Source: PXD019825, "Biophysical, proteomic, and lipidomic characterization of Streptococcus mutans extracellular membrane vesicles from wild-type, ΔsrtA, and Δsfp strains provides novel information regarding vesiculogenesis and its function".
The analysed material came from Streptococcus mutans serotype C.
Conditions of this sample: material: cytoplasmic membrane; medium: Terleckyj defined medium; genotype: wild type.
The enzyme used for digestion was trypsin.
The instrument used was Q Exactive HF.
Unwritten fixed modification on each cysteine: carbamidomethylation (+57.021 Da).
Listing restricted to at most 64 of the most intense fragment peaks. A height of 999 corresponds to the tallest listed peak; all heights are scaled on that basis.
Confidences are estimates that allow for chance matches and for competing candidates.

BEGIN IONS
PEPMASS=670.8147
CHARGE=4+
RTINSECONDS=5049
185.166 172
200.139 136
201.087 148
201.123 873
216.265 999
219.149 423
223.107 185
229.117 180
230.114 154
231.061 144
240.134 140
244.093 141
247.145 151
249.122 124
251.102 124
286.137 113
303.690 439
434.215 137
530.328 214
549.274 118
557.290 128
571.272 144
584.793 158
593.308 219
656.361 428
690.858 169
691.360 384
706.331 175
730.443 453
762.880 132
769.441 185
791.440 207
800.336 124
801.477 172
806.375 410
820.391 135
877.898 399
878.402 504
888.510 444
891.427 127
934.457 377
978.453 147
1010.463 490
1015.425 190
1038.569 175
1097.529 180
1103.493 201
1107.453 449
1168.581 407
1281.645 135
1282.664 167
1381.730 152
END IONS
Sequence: VFTQSYSLDDIDQAYKDMQERK
Assignment confidence: 0.90
Monoisotopic mass: 2679.2486 Da | Explained intensity: 30% | Bond coverage: 10 of 21 | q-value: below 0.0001 | From protein: Zinc-dependent alcohol dehydrogenase family protein (IGS65_009140, A0AAX1K303) | Species: Streptococcus mutans | Precursor neutral mass: 2679.230 Da
What each peak is: 219.15 -> a2; 247.15 -> b2; 549.27 -> y8(2+); 584.79 -> y9(2+); 691.36 -> y5; 706.33 -> y11(2+); 762.88 -> y12(2+); 806.38 -> y6; 820.39 -> y13(2+); 877.90 -> y14(2+); 878.40 -> y14(2+)+i; 934.46 -> y15(2+); 1097.53 -> y8; 1168.58 -> y9